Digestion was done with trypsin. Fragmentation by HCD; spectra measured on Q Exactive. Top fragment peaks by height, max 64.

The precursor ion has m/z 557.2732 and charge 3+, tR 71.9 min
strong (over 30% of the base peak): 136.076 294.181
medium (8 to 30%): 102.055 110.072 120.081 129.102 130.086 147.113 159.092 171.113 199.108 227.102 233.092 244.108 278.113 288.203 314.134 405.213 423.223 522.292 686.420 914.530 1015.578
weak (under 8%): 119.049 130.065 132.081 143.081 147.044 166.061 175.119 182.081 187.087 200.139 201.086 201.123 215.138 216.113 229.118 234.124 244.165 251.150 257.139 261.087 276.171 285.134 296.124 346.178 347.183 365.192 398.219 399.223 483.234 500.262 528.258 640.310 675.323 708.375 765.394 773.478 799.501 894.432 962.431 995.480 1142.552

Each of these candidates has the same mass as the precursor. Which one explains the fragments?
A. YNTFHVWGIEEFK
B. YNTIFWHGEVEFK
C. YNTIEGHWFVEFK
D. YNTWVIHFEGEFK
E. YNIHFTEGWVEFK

E fits best. Matches among the b and y ions: 4 for A, 5 for B, 5 for C, 4 for D and 14 for E.

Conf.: 99%
Peak assignments: Y immonium at 136.076, y2 at 294.181, F immonium at 120.081, W immonium at 159.092, H immonium at 110.072, y4 at 522.292, y1 at 147.113, y3-18 at 405.213, y1-18 at 129.102, y3 at 423.223, y1-17 at 130.086, E immonium at 102.055, internal GW at 244.108, b2 at 278.113, y6 at 765.394, internal VE at 229.118, internal IH at 251.150, internal HF at 285.134, internal NIH at 365.192, y9 at 1142.552, b4 at 528.258, y10(2+) at 640.310, y8 at 995.480, internal GW-28 at 216.113, internal VE-28 at 201.123, internal HF-28 at 257.139, a4 at 500.262, b2-17 at 261.087, y2-18 at 276.171, y5 at 708.375, y7 at 894.432, b5 at 675.323, y5-17(2+) at 346.178, internal IHF at 398.219, b8 at 962.431